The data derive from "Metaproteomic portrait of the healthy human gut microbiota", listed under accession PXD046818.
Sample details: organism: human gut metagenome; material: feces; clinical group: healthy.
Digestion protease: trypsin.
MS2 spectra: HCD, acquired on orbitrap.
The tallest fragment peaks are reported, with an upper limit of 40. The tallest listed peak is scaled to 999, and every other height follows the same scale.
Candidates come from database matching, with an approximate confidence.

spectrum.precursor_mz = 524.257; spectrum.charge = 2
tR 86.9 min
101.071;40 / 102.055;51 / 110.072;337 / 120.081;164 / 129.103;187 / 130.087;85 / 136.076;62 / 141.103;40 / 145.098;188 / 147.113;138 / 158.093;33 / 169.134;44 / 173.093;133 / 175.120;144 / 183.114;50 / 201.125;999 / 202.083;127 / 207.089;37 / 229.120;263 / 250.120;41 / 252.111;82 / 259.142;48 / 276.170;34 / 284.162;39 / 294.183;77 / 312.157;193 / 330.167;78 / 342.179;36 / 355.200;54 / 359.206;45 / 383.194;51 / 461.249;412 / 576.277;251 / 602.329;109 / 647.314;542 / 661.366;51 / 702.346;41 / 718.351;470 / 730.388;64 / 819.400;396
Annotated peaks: 175.120 -> y1 +R, 276.170 -> y2 +T, 461.249 -> y4 +GQ, 576.277 -> y5 +D, 647.314 -> y6 +A, 718.351 -> y7 +A, 819.400 -> y8 +T, 229.120 -> b2 +DL, 330.167 -> b3 +T, 158.093 -> y1-NH3, 259.142 -> y2-NH3, 312.157 -> b3-H2O, 383.194 -> b4-H2O, 201.125 -> a2, 145.098 -> internal-TA-CO, 173.093 -> internal-TA, 101.071 -> imm. Q
Candidate: DLTAADGQTR (99%)
Modifications: none; Share of listed intensity explained: 69%; Bonds covered: 7 of 9; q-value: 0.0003; Measured neutral mass: 1046.499 Da